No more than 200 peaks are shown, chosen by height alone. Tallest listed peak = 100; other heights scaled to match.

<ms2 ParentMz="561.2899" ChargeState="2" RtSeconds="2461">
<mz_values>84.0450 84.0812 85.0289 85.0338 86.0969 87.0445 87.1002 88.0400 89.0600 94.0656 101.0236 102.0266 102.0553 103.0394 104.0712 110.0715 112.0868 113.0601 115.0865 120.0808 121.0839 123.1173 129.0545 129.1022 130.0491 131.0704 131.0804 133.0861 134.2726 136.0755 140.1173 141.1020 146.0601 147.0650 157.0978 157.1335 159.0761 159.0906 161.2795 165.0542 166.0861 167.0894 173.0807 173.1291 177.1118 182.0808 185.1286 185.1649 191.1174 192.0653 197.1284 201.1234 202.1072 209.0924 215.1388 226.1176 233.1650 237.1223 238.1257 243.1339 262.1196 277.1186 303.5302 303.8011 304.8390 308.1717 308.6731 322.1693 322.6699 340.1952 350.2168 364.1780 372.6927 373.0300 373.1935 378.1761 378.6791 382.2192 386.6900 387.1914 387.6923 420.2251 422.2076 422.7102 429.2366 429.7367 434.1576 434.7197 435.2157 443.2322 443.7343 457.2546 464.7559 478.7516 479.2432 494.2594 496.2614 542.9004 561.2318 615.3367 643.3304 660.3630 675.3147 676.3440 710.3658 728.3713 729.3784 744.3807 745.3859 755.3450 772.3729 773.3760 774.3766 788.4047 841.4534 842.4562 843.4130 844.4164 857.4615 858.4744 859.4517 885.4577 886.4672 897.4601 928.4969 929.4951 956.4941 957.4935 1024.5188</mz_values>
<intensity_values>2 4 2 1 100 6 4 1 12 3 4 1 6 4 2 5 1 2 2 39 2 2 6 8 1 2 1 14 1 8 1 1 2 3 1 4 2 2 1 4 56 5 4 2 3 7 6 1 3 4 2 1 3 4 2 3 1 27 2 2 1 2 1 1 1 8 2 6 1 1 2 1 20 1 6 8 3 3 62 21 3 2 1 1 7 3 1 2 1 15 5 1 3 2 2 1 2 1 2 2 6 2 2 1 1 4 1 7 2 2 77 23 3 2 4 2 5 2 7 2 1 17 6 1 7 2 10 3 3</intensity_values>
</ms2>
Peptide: PQRNFEIAF (99%)
PTMs: none; Formula: C52H76N14O14; Calculated monoisotopic mass: 1120.5665 Da; Mass error: -1.2 ppm; Matched intensity: 70%; Bonds covered: 8 of 8; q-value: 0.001; From protein: Calcium uptake protein 1, mitochondrial (MICU1, Q9BPX6); Organism: Homo sapiens; Order not fixed by the main ion series: none
What each peak is: 84.0450 (imm E-H2O); 86.0969 (imm L/I); 87.1002 (imm L/I M+1); 102.0553 (imm E); 112.0868 (imm R-NH3); 120.0808 (imm F); 121.0839 (imm F M+1); 157.1335 (int(IA-CO)); 166.0861 (y1); 167.0894 (y1 M+1); 185.1286 (int(IA)); 209.0924 (b2-NH3); 215.1388 (int(EI-CO)); 226.1176 (b2); 237.1223 (y2); 238.1257 (y2 M+1); 243.1339 (int(EI)); 262.1196 (int(NF)); 277.1186 (int(FE)); 322.1693 (b5 2+); 322.6699 (b5 2+ M+1); 378.1761 (b6-NH3 2+); 378.6791 (b6-NH3 2+ M+1); 382.2192 (b3); 386.6900 (b6 2+); 387.1914 (b6 2+ M+1); 387.6923 (b6 2+ M+2); 434.7197 (b7-NH3 2+); 443.2322 (b7 2+); 443.7343 (b7 2+ M+1); 478.7516 (b8 2+); 496.2614 (b4); 615.3367 (a5); 643.3304 (b5); 744.3807 (a6); 745.3859 (a6 M+1); 755.3450 (b6-NH3); 772.3729 (b6); 773.3760 (b6 M+1); 774.3766 (b6 M+2); 857.4615 (a7); 885.4577 (b7); 886.4672 (b7 M+1); 928.4969 (a8); 929.4951 (a8 M+1); 956.4941 (b8); 957.4935 (b8 M+1); 1024.5188 (y8)

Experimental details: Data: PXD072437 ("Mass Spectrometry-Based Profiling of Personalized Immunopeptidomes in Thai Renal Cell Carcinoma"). Derived from Homo sapiens. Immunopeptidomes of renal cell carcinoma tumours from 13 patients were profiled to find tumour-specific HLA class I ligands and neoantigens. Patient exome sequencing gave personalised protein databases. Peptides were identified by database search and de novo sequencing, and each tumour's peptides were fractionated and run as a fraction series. Recorded for this sample: material: kidney tumour tissue; clinical group: renal cell carcinoma; extract: HLA class I immunopeptides (W6/32 immunoprecipitation); fraction: 6. The peptides were analyzed without enzymatic digestion. Acquisition was done on Q Exactive HF.